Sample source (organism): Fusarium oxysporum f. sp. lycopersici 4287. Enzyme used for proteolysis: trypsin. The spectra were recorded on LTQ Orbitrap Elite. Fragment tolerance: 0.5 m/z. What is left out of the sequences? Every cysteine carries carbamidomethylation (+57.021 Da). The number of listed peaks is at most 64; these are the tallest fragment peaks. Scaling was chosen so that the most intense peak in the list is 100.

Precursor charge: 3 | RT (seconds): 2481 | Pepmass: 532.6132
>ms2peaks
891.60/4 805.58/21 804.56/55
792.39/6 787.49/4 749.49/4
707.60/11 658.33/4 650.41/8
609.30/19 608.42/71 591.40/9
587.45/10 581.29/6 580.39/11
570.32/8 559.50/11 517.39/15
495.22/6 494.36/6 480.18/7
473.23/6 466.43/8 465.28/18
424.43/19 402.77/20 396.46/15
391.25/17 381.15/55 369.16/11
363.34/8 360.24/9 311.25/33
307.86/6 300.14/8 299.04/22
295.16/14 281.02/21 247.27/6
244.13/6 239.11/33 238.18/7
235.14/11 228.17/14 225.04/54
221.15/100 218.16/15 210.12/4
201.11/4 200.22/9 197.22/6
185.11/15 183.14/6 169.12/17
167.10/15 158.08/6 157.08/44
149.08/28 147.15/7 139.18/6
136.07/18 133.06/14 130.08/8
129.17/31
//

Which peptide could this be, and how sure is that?
KVYGCPSPVNLYAK, 0.99

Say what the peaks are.
* 129.17 = y1-H2O
* 136.07 = imm(Y)
* 147.15 = y1
* 200.22 = a2 or y2-H2O
* 210.12 = b2-H2O
* 218.16 = y2
* 225.04 = b4++
* 228.17 = b2
* 381.15 = y3
* 391.25 = b3
* 402.77 = y7++
* 494.36 = y4
* 591.40 = y5-NH3
* 608.42 = y5
* 609.30 = y5 isotope
* 787.49 = y7-NH3
* 792.39 = b7
* 804.56 = y7
* 805.58 = y7 isotope
* 891.60 = y8

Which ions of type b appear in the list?
b2, b3, b4 and b7.

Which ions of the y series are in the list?
y1, y2, y3, y4, y5, y7 and y8.

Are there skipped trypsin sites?
1, namely after K1.

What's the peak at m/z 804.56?
The ion y7 accounts for m/z 804.56: the last 7 residues (PVNLYAK), charge 1+.